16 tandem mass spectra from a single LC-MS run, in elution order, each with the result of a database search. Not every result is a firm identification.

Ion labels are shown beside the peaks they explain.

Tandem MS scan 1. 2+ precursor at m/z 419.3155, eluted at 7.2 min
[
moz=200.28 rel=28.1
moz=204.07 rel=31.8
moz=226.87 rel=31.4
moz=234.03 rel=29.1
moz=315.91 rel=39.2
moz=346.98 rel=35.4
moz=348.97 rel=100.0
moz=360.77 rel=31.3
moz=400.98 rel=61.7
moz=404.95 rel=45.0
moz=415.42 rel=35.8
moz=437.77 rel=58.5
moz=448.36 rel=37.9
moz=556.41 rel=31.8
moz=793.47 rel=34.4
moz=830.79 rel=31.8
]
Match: none found
Measured neutral mass: 836.616 Da

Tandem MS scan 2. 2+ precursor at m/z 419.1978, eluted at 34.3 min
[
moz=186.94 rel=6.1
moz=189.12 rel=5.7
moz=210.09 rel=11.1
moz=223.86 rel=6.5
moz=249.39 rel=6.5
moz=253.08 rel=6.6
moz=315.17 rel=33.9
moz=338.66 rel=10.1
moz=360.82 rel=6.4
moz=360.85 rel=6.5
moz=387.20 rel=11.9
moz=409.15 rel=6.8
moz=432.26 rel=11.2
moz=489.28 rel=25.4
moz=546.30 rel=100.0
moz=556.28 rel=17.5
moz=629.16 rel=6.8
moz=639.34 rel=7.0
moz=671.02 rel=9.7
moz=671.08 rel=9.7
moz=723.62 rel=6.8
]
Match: no reliable match
Measured neutral mass: 836.381 Da

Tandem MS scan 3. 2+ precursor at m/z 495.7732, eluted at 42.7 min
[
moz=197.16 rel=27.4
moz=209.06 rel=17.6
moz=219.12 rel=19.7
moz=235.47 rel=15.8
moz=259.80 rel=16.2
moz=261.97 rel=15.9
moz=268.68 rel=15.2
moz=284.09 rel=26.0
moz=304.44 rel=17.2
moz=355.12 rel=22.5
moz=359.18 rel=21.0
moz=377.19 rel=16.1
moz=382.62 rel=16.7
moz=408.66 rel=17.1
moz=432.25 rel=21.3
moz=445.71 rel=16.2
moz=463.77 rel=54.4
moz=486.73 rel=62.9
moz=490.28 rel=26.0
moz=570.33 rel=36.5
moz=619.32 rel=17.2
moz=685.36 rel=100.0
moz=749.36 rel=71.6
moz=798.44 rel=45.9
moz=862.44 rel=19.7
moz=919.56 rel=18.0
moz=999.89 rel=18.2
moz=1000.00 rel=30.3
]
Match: unidentified
Measured neutral mass: 989.532 Da

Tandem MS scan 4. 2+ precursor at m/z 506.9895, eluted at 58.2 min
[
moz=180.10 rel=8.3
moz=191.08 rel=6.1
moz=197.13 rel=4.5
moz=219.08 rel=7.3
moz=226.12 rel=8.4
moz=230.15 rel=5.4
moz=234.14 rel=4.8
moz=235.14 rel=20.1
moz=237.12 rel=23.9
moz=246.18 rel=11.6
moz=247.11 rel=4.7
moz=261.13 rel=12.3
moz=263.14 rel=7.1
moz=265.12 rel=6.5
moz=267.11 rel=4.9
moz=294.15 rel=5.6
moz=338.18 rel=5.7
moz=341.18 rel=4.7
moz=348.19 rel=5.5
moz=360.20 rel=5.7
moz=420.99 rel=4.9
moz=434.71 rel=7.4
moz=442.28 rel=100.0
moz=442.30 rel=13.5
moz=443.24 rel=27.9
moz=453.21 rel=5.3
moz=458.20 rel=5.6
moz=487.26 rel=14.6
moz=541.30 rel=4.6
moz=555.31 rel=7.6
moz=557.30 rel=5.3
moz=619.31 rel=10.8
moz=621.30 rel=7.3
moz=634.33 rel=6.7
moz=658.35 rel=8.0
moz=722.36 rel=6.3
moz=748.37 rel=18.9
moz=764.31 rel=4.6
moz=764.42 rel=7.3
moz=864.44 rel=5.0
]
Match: unassigned
Measured neutral mass: 1011.964 Da

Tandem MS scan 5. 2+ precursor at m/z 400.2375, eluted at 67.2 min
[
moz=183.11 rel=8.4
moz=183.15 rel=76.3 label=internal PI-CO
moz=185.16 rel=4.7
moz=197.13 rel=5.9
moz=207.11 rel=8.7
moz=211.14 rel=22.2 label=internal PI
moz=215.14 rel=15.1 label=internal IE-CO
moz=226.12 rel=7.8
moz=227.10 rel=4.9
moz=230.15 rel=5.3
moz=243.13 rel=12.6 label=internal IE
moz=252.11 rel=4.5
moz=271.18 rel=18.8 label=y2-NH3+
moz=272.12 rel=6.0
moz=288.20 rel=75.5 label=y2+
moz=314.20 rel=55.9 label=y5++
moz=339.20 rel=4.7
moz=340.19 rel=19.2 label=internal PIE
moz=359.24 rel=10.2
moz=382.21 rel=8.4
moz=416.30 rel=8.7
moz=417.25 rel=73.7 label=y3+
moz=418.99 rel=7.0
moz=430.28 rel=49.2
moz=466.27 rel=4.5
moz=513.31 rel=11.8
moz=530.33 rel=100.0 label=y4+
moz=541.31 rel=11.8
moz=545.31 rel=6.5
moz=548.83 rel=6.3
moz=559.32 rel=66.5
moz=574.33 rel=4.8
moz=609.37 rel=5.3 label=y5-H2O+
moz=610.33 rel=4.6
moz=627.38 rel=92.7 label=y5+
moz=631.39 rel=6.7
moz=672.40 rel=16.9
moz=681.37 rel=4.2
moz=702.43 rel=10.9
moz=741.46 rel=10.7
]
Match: TAPIEIR (prob. 85%); none of these (prob. 15%)
Modifications: none | Calculated mass: 798.4600 Da | Backbone bonds with an ion: 4 of 6 | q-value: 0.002 | Protein: Glutamyl-tRNA reductase (hemA, Q93ST4) | Location: 12-18 | Measured neutral mass: 798.460 Da
Probable second peptide in the scan: GAIEAAIR/2 at m/z 400.74, with y3+ 359.24, y4+ 430.28, y5+ 559.32, y6+ 672.40

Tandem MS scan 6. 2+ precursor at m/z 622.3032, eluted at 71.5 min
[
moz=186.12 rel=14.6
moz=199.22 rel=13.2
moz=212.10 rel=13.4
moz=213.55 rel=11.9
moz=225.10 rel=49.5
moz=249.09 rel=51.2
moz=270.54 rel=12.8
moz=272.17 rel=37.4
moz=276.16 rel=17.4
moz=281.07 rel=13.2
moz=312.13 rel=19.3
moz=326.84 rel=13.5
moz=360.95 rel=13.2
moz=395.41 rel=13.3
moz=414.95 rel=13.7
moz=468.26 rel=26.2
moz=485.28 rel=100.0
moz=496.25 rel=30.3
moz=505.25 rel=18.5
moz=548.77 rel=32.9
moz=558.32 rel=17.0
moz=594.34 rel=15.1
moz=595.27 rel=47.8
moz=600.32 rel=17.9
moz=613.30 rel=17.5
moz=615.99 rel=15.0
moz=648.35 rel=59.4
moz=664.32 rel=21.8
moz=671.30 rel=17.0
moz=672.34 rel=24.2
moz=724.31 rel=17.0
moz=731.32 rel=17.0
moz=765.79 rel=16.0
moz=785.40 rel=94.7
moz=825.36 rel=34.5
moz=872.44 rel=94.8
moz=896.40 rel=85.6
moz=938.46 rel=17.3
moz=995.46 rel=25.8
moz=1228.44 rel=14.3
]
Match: no reliable match
Measured neutral mass: 1242.592 Da
Some peaks fit a peptide that may have been co-isolated: M[Oxidation]TVATEFGDEK/2 at m/z 622.28, with b2+ 249.09, y2+ 276.16, y5+ 595.27, y6+ 724.31, y7+ 825.36, y8+ 896.40, y9+ 995.46

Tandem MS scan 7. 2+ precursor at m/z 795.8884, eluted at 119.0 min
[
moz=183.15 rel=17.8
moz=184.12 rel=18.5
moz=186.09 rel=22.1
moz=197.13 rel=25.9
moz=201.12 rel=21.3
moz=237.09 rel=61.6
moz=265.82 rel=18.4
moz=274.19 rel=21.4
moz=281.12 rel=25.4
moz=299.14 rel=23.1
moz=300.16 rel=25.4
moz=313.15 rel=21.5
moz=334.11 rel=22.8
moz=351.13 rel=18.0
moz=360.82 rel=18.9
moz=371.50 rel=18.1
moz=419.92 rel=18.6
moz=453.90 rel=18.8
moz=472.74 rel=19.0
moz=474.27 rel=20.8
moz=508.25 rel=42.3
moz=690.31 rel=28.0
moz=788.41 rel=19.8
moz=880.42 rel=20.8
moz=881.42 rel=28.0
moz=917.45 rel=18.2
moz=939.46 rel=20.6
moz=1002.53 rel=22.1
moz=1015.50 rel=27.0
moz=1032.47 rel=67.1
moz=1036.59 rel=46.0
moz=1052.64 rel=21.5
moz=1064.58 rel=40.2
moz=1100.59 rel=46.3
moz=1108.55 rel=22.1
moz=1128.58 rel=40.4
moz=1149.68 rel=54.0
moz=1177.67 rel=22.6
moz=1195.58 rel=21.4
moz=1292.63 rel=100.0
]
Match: none found
Measured neutral mass: 1589.762 Da
Some peaks fit a peptide that may have been co-isolated: LGEFIDNLANENSR/2 at m/z 796.39, with b3+ 300.16, y6+ 690.31, y8+ 917.45, y9+ 1032.47, y11+ 1292.63

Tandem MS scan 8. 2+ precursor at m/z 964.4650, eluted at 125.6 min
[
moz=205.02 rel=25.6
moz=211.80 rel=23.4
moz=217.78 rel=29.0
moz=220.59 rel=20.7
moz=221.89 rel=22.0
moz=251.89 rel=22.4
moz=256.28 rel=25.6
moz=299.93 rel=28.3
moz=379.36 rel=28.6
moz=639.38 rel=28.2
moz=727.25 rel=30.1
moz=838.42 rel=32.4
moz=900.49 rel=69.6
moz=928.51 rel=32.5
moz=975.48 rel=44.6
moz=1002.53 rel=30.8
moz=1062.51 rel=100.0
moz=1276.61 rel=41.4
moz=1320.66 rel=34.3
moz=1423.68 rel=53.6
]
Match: no confident match
Measured neutral mass: 1926.915 Da

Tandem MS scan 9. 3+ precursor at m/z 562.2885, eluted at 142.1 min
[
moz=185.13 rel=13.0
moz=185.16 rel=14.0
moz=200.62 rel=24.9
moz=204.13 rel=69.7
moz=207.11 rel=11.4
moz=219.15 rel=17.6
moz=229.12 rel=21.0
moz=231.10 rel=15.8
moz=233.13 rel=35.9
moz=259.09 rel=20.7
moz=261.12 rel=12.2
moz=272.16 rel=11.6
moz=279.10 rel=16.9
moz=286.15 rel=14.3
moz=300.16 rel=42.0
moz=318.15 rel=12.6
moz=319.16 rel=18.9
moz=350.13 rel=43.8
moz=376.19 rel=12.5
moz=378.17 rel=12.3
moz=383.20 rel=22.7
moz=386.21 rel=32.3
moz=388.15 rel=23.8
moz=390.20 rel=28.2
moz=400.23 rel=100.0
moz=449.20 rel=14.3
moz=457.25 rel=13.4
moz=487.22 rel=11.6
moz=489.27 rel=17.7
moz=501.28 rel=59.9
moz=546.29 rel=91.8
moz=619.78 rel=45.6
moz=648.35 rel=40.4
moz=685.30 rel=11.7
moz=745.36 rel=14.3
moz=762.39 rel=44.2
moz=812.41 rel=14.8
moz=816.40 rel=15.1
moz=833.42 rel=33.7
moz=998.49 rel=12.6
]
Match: unidentified
Measured neutral mass: 1683.844 Da

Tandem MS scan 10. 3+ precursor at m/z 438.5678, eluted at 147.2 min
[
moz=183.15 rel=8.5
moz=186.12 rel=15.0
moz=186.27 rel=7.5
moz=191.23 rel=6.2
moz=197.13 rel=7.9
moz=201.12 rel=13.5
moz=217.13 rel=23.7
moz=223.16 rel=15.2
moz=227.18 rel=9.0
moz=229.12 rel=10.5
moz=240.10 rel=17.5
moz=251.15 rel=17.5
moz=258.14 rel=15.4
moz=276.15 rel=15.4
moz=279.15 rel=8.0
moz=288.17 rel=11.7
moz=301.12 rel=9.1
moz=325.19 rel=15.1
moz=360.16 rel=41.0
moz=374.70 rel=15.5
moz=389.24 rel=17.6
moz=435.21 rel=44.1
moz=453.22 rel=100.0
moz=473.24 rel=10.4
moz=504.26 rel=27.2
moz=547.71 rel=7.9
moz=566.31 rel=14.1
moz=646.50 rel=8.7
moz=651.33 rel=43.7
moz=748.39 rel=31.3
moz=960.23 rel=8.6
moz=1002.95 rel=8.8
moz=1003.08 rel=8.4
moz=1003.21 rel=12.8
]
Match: unassigned
Measured neutral mass: 1312.682 Da

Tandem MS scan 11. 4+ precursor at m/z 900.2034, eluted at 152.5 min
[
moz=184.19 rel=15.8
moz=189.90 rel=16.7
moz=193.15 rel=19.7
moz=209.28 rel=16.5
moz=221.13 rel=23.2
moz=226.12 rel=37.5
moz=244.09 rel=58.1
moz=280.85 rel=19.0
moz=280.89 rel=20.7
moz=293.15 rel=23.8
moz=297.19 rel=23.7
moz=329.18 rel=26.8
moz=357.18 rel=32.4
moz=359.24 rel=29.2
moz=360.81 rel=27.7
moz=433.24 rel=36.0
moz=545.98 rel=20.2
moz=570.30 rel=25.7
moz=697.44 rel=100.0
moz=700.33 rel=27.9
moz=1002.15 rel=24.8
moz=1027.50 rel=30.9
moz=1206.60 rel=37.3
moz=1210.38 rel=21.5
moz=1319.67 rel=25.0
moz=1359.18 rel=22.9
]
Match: no confident match
Measured neutral mass: 3596.784 Da

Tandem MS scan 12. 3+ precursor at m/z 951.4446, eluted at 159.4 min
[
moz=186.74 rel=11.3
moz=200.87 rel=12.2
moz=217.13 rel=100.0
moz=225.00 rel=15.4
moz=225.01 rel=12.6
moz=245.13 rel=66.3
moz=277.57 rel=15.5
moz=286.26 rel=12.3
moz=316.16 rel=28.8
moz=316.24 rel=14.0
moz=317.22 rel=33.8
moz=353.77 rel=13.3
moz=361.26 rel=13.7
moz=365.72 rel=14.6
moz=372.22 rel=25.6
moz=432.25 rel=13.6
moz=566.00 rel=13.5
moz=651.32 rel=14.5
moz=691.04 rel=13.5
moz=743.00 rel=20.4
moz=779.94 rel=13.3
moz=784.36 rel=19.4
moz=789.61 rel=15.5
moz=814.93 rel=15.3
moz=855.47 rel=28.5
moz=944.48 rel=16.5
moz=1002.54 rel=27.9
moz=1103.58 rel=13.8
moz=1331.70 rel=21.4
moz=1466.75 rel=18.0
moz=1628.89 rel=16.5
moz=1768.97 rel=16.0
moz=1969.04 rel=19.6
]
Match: none found
Measured neutral mass: 2851.312 Da

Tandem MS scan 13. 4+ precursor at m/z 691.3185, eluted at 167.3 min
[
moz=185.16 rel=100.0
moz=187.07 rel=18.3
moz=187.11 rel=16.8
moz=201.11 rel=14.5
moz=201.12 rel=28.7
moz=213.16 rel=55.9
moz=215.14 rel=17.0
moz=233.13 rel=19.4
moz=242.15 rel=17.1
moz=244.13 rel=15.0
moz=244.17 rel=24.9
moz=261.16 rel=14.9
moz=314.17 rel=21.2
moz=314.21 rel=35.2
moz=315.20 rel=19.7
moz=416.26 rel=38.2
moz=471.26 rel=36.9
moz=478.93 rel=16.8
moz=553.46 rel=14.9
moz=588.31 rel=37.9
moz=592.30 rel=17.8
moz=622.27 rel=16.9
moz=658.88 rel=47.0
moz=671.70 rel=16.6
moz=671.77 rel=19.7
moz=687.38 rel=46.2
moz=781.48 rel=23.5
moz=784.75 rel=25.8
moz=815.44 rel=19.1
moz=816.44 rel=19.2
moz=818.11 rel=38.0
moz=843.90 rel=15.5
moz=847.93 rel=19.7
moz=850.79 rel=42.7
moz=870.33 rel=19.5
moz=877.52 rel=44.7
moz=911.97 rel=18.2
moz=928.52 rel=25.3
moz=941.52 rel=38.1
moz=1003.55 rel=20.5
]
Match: unassigned
Measured neutral mass: 2761.245 Da

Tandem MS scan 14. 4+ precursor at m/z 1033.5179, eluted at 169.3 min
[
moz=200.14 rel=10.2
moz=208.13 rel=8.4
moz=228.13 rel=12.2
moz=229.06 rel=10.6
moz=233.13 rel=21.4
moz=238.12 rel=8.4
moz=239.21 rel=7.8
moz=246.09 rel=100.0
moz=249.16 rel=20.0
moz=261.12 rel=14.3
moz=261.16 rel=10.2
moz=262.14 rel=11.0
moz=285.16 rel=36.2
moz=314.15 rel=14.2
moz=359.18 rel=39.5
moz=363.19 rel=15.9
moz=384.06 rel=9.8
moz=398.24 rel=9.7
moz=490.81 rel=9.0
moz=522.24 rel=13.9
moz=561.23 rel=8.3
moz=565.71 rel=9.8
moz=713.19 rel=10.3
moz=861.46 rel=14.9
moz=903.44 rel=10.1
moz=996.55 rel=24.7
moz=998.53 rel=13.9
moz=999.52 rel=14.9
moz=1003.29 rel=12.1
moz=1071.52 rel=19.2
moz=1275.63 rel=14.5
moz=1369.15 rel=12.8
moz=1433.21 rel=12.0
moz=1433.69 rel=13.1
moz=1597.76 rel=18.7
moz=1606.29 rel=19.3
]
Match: unknown
Measured neutral mass: 4130.042 Da

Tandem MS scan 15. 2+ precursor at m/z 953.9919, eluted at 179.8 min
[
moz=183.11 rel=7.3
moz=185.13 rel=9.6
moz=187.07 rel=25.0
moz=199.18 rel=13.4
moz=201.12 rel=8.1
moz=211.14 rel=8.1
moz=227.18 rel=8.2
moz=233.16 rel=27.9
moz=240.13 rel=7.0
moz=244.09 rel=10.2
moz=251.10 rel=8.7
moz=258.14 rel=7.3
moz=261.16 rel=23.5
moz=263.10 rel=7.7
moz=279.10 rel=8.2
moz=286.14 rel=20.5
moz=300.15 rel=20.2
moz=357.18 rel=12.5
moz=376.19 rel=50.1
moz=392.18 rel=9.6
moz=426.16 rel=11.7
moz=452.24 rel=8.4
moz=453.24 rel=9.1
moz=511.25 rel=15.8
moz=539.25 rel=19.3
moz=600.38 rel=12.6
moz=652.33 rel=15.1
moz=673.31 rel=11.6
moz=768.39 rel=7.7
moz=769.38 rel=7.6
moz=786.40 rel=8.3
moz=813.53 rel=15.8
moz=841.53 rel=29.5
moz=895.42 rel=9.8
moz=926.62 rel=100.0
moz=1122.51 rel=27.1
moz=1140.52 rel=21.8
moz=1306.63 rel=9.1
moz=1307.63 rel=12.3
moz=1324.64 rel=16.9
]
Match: unassigned
Measured neutral mass: 1905.969 Da

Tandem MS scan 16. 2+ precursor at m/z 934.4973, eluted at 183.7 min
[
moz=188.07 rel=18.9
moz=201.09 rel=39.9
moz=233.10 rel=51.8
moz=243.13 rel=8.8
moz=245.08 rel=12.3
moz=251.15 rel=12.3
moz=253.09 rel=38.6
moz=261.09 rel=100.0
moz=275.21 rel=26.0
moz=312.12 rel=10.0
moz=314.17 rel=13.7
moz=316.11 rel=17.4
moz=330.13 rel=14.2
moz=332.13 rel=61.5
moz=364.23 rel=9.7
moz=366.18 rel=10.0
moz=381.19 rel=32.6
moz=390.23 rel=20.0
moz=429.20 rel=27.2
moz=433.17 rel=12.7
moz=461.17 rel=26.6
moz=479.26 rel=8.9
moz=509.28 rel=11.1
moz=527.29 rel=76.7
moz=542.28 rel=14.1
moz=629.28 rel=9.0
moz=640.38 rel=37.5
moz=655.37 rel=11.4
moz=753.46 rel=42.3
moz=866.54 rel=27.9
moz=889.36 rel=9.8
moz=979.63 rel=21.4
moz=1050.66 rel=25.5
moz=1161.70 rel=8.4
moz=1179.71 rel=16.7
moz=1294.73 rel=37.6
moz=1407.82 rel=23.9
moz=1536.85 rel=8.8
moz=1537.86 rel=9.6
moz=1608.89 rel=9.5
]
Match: unassigned
Measured neutral mass: 1866.980 Da

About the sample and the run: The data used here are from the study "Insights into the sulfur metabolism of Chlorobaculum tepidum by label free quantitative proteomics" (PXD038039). The specimen is from Chlorobaculum tepidum TLS. Sample details: material: whole cell lysate; time: 40 hours post incubation. The proteins underwent trypsin digestion. Note that fragmentation was by HCD.